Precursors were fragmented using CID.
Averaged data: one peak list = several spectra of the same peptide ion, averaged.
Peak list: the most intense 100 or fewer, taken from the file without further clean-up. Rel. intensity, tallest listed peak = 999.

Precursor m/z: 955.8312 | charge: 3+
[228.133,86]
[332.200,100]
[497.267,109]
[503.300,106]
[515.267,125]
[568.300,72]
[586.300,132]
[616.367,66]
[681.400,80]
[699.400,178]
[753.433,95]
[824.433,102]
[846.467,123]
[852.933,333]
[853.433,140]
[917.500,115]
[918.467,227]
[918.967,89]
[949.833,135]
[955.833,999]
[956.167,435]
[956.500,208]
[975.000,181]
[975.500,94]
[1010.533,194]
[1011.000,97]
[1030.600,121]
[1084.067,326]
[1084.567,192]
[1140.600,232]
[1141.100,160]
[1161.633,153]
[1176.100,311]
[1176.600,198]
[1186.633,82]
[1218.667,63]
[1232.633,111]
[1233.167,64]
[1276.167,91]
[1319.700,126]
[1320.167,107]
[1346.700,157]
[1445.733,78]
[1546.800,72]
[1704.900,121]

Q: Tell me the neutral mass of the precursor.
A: 2864.472 Da, where the mass equals 3 times (m/z − 1.00728).

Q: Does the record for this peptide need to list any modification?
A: Yes, this peptide has carbamidomethylation on C17.

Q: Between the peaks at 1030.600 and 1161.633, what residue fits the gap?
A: Gap 131.033: methionine (M), residue mass 131.040.

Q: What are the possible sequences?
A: GAVSSLALFALMGTTVC[Carbamidomethyl]SAFQHLGWIK - almost certain, 99%

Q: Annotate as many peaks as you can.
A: 228.133 (b3); 332.200 (internal ALF); 497.267 (b6-H2O); 503.300 (y4); 515.267 (b6); 568.300 (b7-H2O); 586.300 (b7); 616.367 (y5); 681.400 (b8-H2O); 699.400 (b8); 753.433 (y6); 824.433 (y14²⁺); 846.467 (b9); 852.933 (y15²⁺); 853.433 (y15²⁺ 13C); 917.500 (b10); 918.467 (y16²⁺); 918.967 (y16²⁺ 13C); 949.833 (precursor-H2O³⁺); 955.833 (precursor³⁺); 956.167 (precursor³⁺ 13C); 956.500 (precursor³⁺ 13C2); 975.000 (y17²⁺); 975.500 (y17²⁺ 13C); 1010.533 (y18²⁺); 1030.600 (b11); 1084.067 (y19²⁺); 1084.567 (y19²⁺ 13C); 1140.600 (y20²⁺); 1141.100 (y20²⁺ 13C); 1161.633 (b12); 1176.100 (y21²⁺); 1176.600 (y21²⁺ 13C); 1186.633 (y10); 1218.667 (b13); 1232.633 (y22²⁺); 1276.167 (y23²⁺); 1319.700 (b14); 1346.700 (y11); 1445.733 (y12); 1546.800 (y13); 1704.900 (y15)

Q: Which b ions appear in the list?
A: b3, b6, b7, b8, b9, b10, b11, b12, b13 and b14.

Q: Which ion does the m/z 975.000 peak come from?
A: m/z 975.000 is labelled y17²⁺, which refers to the last 17 residues (LMGTTVCSAFQHLGWIK), charge 2+.

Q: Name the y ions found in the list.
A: y4, y5, y6, y10, y11, y12, y13, y14, y15, y16, y17, y18, y19, y20, y21, y22 and y23.